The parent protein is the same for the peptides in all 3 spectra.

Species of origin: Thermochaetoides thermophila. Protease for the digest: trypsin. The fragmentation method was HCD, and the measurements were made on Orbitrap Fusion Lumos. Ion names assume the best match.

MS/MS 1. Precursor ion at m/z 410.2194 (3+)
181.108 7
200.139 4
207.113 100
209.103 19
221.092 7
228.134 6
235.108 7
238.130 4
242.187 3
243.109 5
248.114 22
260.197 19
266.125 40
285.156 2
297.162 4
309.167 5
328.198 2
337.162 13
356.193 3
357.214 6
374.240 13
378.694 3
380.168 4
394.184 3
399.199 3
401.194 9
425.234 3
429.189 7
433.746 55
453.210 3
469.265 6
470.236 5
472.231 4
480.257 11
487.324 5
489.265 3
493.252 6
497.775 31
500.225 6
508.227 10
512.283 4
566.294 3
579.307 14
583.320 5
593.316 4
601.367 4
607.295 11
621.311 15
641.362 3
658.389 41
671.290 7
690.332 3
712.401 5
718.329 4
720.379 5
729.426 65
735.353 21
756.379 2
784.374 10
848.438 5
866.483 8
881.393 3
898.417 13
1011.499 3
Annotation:
181.108 → int AH-CO
200.139 → int NL-CO
207.113 → a(2)
209.103 → int AH
221.092 → int YG
228.134 → int NL
235.108 → b(2)
242.187 → y(2)-H2O
243.109 → int AGN
260.197 → y(2)
266.125 → int GAH
285.156 → int GNL
337.162 → int GAHA
356.193 → int AGNL
357.214 → y(3)-NH3
374.240 → y(3)
380.168 → int HAGN
399.199 → int GNLN
425.234 → y(8)-NH3^2+
429.189 → int YGAH
433.746 → y(8)^2+
469.265 → y(9)^2+
472.231 → a(5)
487.324 → y(4)
489.265 → y(10)-NH3^2+
497.775 → y(10)^2+
500.225 → b(5)
579.307 → y(11)^2+
601.367 → y(5)
641.362 → y(6)-NH3
658.389 → y(6)
712.401 → y(7)-NH3
729.426 → y(7)
866.483 → y(8)
Peptide: AYGAHAGNLNLK [99%]

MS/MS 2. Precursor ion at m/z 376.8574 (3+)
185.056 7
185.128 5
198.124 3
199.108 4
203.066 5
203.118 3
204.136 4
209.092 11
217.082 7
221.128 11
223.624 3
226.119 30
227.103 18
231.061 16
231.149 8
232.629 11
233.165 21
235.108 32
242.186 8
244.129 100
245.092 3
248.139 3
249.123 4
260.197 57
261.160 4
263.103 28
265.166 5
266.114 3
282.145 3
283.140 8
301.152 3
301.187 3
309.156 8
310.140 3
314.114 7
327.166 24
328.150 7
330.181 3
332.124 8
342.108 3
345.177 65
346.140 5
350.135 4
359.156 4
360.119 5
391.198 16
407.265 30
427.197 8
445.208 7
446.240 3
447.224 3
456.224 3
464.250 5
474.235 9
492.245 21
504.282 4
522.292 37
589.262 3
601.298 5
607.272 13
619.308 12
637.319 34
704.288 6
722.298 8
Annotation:
203.066 → int DD-CO
204.136 → y(3)^2+
217.082 → int DT
221.128 → int TF-CO
226.119 → b(2)-H2O
227.103 → b(2)-NH3
231.061 → int DD
233.165 → int FI-CO
235.108 → int FD-CO
242.186 → y(2)-H2O
244.129 → b(2)
249.123 → int TF
260.197 → y(2)
261.160 → int FI
263.103 → int FD
327.166 → b(3)-H2O
328.150 → b(3)-NH3
345.177 → b(3)
407.265 → y(3)
464.250 → a(4)
474.235 → b(4)-H2O
492.245 → b(4)
504.282 → y(4)-H2O
522.292 → y(4)
589.262 → b(5)-H2O
607.272 → b(5)
619.308 → y(5)-H2O
637.319 → y(5)
704.288 → b(6)-H2O
722.298 → b(6)
Peptide: KDTFDDFIK [99%]

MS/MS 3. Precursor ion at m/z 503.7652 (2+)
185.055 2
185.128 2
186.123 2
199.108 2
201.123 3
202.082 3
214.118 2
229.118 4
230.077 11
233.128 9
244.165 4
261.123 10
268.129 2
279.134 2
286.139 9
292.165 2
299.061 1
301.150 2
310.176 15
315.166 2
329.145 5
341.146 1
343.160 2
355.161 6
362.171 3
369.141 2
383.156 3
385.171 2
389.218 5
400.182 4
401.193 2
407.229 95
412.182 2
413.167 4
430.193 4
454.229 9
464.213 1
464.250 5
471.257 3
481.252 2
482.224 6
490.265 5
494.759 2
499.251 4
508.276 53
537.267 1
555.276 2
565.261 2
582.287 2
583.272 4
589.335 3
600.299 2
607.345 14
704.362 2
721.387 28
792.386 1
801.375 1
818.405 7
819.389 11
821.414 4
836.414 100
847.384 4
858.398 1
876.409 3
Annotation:
186.123 → int NV-CO
199.108 → int TP
201.123 → int VT
202.082 → int DN-CO
214.118 → int NV
229.118 → int LD
230.077 → int DN
233.128 → int PY-CO
261.123 → int PY
268.129 → b(3)-H2O
286.139 → b(3)
292.165 → y(2)-H2O
310.176 → y(2)
315.166 → int NVT
329.145 → int DNV
343.160 → int LDN
362.171 → int TPY
383.156 → b(4)-NH3
389.218 → y(3)-H2O
400.182 → b(4)
407.229 → y(3)
430.193 → int DNVT
471.257 → a(5)
482.224 → b(5)-NH3
490.265 → y(4)-H2O
494.759 → precursor-H2O^2+
499.251 → b(5)
508.276 → y(4)
582.287 → b(6)-H2O
583.272 → b(6)-NH3
589.335 → y(5)-H2O
600.299 → b(6)
607.345 → y(5)
704.362 → y(6)-NH3
721.387 → y(6)
818.405 → y(7)-H2O
819.389 → y(7)-NH3
836.414 → y(7)
Peptide: GLDNVTPYK [99%]

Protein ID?
Protein disulfide-isomerase (CTHT_0067360, G0SGS2, Chaetomium thermophilum).

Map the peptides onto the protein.
KDTFDDFIK (28-36), GLDNVTPYK (102-110), AYGAHAGNLNLK (286-297).

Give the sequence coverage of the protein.
30 of the 519 residues, or 6%.